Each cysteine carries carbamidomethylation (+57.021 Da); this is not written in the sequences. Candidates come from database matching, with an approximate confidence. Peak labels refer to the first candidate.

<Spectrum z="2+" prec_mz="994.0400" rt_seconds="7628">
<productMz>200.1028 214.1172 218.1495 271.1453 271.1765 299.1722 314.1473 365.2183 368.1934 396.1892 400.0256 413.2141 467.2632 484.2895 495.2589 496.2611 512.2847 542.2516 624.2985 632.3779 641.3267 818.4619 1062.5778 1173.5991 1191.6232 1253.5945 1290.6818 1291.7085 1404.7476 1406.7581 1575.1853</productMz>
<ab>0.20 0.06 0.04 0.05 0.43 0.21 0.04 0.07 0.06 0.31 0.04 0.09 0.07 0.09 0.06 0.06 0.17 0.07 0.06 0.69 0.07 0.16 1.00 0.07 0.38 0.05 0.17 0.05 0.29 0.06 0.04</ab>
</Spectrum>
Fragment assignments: 218.1495 -> y2 +AK, 365.2183 -> y3 +F, 632.3779 -> y6 +PGL, 818.4619 -> y7 +W, 1062.5778 -> y9 +PF, 1191.6232 -> y10 +E, 1290.6818 -> y11 +V, 1404.7476 -> y12 +N, 484.2895 -> b5, 1173.5991 -> y10-18, 467.2632 -> b5-17, 200.1028 -> internal AAG, 214.1172 -> internal VN, 271.1765 -> internal KAA, 299.1722 -> internal AAGV
Match: (carb)-IKAAGVNVEPFWPGLFAK
Confidence in the match: 0.90
Also possible: IK(carb)AAGVNVEPFWPGLFAK (0.10)
Formula: C96H143N23O23
Monoisotopic mass: 1986.0727 Da
From protein: Large ribosomal subunit protein P1 (RPLP1, P05386)
Species: Homo sapiens
Neutral mass: 1986.065 Da

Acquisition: Sample source (organism): Homo sapiens. The sample: material: cord blood-derived erythroid cells; fraction: SCX fraction 4; method: Q Exactive, label-free. Peptide fragmentation: HCD.